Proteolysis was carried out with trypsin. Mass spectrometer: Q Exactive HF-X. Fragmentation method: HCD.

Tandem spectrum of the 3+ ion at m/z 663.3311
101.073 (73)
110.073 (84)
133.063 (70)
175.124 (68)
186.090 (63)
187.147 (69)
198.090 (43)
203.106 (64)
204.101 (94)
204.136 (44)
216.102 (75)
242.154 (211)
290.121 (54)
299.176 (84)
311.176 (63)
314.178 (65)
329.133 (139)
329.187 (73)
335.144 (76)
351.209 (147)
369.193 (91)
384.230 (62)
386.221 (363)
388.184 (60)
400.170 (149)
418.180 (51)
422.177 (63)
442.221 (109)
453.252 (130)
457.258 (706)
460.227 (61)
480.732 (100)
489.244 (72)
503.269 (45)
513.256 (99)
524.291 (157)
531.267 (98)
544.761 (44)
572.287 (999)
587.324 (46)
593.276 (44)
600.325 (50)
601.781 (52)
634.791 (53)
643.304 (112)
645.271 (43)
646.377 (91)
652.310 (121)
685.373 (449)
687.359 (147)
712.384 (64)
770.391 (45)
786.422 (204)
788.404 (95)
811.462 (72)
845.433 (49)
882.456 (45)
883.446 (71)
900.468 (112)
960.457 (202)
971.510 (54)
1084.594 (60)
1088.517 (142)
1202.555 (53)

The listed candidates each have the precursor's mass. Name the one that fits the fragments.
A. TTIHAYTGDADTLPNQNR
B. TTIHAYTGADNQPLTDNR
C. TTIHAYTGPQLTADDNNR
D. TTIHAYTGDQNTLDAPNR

D

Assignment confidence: 99%
Assignments:
m/z 572.287: y5
m/z 457.258: y4
m/z 685.373: y6
m/z 386.221: y3
m/z 786.422: y7
m/z 960.457: b9
m/z 524.291: b5
m/z 687.359: b6
m/z 1088.517: b10
m/z 453.252: b4
m/z 652.310: b12^2
m/z 900.468: y8
m/z 643.304: b12-H2O^2
m/z 442.221: y8-NH3^2
m/z 480.732: b9^2
m/z 788.404: b7
m/z 369.193: y3-NH3
m/z 110.073: imm(H)
m/z 216.102: NT internal
m/z 329.187: NTL internal
m/z 101.073: imm(Q)
m/z 883.446: y8-NH3
m/z 175.124: y1
m/z 203.106: b2
m/z 311.176: NTL-H2O internal
m/z 1202.555: b11
m/z 601.781: b11^2
m/z 845.433: b8
m/z 882.456: y8-H2O
m/z 770.391: b7-H2O
m/z 593.276: b11-NH3^2
m/z 544.761: b10^2
m/z 198.090: NT-H2O internal